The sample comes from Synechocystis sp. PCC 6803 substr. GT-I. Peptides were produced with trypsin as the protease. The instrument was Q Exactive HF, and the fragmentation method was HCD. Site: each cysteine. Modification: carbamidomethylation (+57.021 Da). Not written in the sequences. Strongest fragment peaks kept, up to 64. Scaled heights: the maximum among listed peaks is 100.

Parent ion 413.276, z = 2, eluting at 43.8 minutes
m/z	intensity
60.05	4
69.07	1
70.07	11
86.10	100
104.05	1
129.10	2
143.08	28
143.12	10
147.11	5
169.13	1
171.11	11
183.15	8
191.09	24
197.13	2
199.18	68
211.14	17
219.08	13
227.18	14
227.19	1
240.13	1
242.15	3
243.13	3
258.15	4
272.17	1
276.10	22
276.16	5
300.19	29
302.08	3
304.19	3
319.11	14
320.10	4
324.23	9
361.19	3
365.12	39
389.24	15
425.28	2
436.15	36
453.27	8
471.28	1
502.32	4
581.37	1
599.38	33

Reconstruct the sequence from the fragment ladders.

For the precursor at m/z 413.276 in charge state 2+, the neutral mass is 824.537 Da.

Take water plus a proton (19.018) as the start and read the y series from the C-terminus:
y1 147.11: +128.09 = K
y2 276.16: +129.05 = E
y3 389.24: +113.08 = L/I
y4 502.32: +113.08 = L/I
y5 599.38: +97.06 = P
Subtracting the last y ion from MH+: 226.16 = possibly L/I + L/I

Stepping through the b ions from the N-terminus, beginning from a proton (1.007):
b2 227.18: +226.17 = possibly L/I + L/I
b3 324.23: +97.05 = P

That gives <226.17>PLLEK; these steps do not settle the rest. Each L may be isoleucine.

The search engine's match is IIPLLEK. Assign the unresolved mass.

226.17 = II (calculated 226.168)
Total: 824.537 Da calculated, 824.537 Da from the precursor.

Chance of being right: 99%
Assigned peaks: imm(P) (70.07), imm(L/I) (86.10), y1-H2O (129.10), y1 (147.11), internal-IP-CO (183.15), a2 (199.18), internal-IP (211.14), b2 (227.18), internal-LE (243.13), y2-H2O (258.15), y2 (276.16), y5 2+ (300.19), b3 (324.23), y3 (389.24), internal-PLLE (453.27), y4 (502.32), y5-H2O (581.37), y5 (599.38)